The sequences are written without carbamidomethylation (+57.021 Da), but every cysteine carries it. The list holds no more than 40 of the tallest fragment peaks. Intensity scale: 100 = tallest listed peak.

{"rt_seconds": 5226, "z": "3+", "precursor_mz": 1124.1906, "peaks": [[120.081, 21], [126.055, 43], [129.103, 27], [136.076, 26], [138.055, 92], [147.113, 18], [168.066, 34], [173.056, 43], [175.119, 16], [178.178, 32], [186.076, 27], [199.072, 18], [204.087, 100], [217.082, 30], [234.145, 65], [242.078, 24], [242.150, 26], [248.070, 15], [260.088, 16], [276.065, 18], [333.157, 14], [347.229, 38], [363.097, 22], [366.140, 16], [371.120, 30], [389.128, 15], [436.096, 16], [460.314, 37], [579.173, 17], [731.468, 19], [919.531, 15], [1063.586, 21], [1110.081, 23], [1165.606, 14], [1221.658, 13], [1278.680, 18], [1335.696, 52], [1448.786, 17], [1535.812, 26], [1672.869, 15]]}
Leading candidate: EAKSCDCLQ[+0.9840]GFQ[+0.9840]LTHSLGGGTDSGMGTLLISK
Estimated confidence: 0.20
Other possibilities: EAKSCDCLQ[+0.9840]GFQLTHSLGGGTDSGMGTLLISK selected as M+1 - 0.20; EAKSCDCLQGFQ[+0.9840]LTHSLGGGTDSGMGTLLISK selected as M+1 - 0.15; other - 0.45
Ion assignments under the best match:
y1 +K 147.113
y2 +S 234.145
y3 +I 347.229
y4 +L 460.314
y7 +GTL 731.468
y9 +GM 919.531
y1-H2O 129.103
imm F 120.081

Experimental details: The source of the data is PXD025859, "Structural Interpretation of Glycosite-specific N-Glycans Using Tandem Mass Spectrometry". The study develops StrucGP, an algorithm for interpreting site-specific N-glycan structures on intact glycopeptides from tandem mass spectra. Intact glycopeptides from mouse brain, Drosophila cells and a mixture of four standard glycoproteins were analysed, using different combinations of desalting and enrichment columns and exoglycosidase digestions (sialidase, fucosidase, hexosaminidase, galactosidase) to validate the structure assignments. Conditions of this sample: organism: Mus musculus; material: brain; treatment: untreated; extract: MAX glycopeptide enrichment. Proteolysis: trypsin. Spectra from Orbitrap Fusion Lumos, fragmentation method HCD.